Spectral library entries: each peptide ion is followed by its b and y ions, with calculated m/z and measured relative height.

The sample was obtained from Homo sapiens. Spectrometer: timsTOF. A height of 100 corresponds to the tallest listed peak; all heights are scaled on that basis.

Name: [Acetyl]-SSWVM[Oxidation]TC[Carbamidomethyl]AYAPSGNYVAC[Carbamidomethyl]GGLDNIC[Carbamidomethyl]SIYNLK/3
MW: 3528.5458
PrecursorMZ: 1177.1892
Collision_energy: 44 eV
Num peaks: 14
374.24 49 y3
537.30 74 y4
650.39 56 y5
705.36 90 y12^2
733.87 42 y13^2
737.42 60 y6
813.88 42 y14^2
849.40 47 y15^2
897.45 40 y7
898.94 100 y16^2
1010.53 18 y8
1109.52 52 y20^2
1158.04 66 y21^2
1466.73 19 y13

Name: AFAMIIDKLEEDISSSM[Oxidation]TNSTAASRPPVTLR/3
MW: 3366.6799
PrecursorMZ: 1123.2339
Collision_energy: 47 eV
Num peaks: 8
534.27 61 b5
628.36 100 y12^2
762.39 34 b7
890.48 19 b8
1003.56 54 b9
1054.03 67 y20^2
1118.55 90 y21^2
1239.61 33 y23^2

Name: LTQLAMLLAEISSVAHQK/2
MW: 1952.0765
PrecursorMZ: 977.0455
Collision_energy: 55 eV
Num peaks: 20
275.17 42 y2
343.20 22 b3
412.23 71 y3
456.28 38 b4
483.27 16 y4
527.32 45 b5
582.34 21 y5
658.36 71 b6
669.37 68 y6
756.40 33 y7
771.44 35 b7
869.48 71 y8
955.56 36 b9
998.53 45 y9
1069.56 100 y10
1182.65 65 y11
1197.69 6 b11
1295.73 42 y12
1426.77 15 y13
1497.81 6 y14

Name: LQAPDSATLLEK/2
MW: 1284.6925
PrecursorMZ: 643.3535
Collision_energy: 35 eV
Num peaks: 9
242.15 25 b2
313.19 78 b3
502.32 84 y4
603.37 16 y5
761.44 100 y7
876.47 21 y8
973.52 86 y9
1044.56 62 y10
1139.59 42 b11

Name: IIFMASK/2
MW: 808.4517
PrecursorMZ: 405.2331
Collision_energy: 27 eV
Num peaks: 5
234.14 39 y2
305.18 100 y3
436.22 66 y4
583.29 76 y5
696.37 47 y6

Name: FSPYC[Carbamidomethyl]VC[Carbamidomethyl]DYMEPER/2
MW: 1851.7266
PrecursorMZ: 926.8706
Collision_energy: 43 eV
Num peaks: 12
401.21 61 y3
495.22 48 b4
530.26 31 y4
655.25 65 b5
661.30 100 y5
754.32 84 b6
824.36 87 y6
939.39 21 y7
1099.42 64 y8
1192.44 19 b9
1198.49 34 y9
1358.52 16 y10

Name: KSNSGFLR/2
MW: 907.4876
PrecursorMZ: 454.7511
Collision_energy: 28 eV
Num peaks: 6
474.23 35 b5
492.29 37 y4
579.32 17 y5
621.30 19 b6
693.37 51 y6
780.40 100 y7

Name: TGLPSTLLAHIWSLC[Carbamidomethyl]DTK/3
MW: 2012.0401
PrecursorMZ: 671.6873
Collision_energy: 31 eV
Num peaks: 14
248.16 81 y2
272.16 100 b3
615.80 61 y10^2
672.34 99 y11^2
689.38 56 b13^2
723.33 77 y6
783.46 58 b8
822.92 90 y14^2
871.45 81 y15^2
909.41 71 y7
927.99 32 y16^2
991.56 99 b10
1159.56 14 y9
1230.59 97 y10

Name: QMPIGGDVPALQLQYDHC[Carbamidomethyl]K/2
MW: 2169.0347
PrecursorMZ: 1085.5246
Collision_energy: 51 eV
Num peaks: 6
260.11 37 b2
444.20 49 y3
699.31 65 b7
966.47 56 b10
1091.49 100 y8
1372.67 59 y11

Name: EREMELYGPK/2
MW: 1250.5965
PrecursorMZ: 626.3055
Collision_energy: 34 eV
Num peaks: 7
244.17 93 y2
301.19 20 y3
415.19 93 b3
464.25 100 y4
675.28 90 b5
951.42 92 b7
1008.45 62 b8